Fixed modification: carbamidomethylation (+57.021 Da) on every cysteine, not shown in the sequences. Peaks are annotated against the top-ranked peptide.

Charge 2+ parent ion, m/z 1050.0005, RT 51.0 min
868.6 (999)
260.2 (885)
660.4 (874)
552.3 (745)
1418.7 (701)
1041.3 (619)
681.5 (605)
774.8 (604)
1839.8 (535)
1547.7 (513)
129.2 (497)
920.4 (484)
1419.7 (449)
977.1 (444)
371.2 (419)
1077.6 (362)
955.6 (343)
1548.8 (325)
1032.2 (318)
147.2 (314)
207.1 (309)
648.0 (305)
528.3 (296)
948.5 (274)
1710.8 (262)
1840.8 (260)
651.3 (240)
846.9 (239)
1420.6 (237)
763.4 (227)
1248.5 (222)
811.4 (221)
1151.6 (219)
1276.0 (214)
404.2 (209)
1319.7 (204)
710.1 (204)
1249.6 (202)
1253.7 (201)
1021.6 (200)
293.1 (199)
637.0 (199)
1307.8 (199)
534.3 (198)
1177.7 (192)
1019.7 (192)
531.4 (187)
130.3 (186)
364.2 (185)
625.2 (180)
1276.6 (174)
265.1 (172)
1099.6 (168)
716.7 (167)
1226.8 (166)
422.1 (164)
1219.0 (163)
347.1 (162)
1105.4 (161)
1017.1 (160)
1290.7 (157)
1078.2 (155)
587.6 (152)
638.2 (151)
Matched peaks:
y1: 147.2
y2: 260.2
y4: 552.3
y5: 681.5
y10: 1151.6
y11: 1307.8
y15++: 868.6
b3: 364.2
b8: 948.5
b9: 1077.6
b11: 1248.5
b12: 1319.7
b12++: 660.4
b13: 1418.7
b14: 1547.7
b15: 1710.8
b16: 1839.8
b17++: 977.1
y1-H2O: 129.2
y3-H2O: 371.2
y4-H2O: 534.3
y6-NH3: 763.4
y11-NH3: 1290.7
a2: 207.1
b13++ or y12-H2O++: 710.1
p-H2O++: 1041.3
b11 13C: 1249.6
b13 13C: 1419.7
b14 13C: 1548.8
b16 13C: 1840.8
Proposed sequence: AYEAEVEREGNAVEYEIK (confidence 99%)
Mods: none
Formula: C91H139N23O34
Calculated monoisotopic mass: 2097.9855 Da
Mass error: +0.5 ppm
Share of listed intensity explained: 62%
Stretches of unproven order: A1-E3, A4-E7, G10-N11

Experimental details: The sample analysed here came from Methylorubrum extorquens PA1. Sample details: strain: PA1; material: bacterial cells; setting: in planta (Arabidopsis thaliana phyllosphere). The proteins had been digested by trypsin. How were the spectra acquired? On Orbitrap Fusion, using HCD. Fragments were measured at unit resolution, so match them within 0.5 m/z.